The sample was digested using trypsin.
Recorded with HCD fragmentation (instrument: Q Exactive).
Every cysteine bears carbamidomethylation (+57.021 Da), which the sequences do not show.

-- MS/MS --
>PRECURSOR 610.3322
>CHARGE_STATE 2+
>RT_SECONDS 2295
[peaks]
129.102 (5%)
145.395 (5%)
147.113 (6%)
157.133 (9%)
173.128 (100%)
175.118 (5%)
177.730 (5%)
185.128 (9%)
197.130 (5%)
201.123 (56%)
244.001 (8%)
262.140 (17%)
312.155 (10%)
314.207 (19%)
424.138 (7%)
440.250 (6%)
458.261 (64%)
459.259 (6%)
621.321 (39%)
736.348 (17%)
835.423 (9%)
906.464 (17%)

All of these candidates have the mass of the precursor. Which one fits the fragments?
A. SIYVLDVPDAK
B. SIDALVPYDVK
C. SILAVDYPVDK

Choice C, SILAVDYPVDK. b and y ions matched: 2 for A, 3 for B and 9 for C.

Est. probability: 99%
Matched peaks: 147.113 y1 +K | 262.140 y2 +D | 458.261 y4 +PV | 621.321 y5 +Y | 736.348 y6 +D | 835.423 y7 +V | 906.464 y8 +A | 201.123 b2 +SI | 314.207 b3 +L | 129.102 y1-H2O | 440.250 y4-H2O | 173.128 a2 | 157.133 int(LA-CO) | 185.128 int(LA) | 197.130 int(PV) | 312.155 int(PVD)